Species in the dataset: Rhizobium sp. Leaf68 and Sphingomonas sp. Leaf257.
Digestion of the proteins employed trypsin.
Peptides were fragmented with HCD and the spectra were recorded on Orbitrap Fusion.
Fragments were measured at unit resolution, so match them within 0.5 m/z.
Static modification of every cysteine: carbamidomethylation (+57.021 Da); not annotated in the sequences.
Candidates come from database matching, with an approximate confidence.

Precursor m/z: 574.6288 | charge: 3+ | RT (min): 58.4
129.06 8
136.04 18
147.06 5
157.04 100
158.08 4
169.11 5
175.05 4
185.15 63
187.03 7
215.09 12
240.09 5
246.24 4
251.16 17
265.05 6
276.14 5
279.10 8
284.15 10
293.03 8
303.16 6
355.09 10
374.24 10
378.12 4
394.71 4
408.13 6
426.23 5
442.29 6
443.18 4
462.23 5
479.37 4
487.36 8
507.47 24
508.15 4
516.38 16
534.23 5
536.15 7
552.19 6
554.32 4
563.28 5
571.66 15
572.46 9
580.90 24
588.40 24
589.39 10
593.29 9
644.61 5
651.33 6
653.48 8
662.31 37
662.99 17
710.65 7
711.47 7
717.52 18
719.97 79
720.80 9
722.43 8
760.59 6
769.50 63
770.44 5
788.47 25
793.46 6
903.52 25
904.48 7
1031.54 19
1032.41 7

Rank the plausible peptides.
ALVDYEQDAETIARK
Match confidence: very strong
Also possible: none found

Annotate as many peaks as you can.
129.06 y1-H2O, 136.04 imm(Y), 147.06 y1, 157.04 a2, 185.15 b2, 284.15 b3, 303.16 y2, 374.24 y3, 394.71 y7 2+, 487.36 y4, 507.47 y9-H2O 2+ or y13-H2O 3+, 516.38 y9 2+, 580.90 y10 2+, 588.40 y5, 589.39 y5 13C, 653.48 y11-H2O 2+, 662.31 y11 2+, 717.52 y6, 719.97 y12 2+, 769.50 y13 2+, 788.47 y7, 903.52 y8, 904.48 y8 13C, 1031.54 y9, 1032.41 y9 13C

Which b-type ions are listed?
b2 and b3.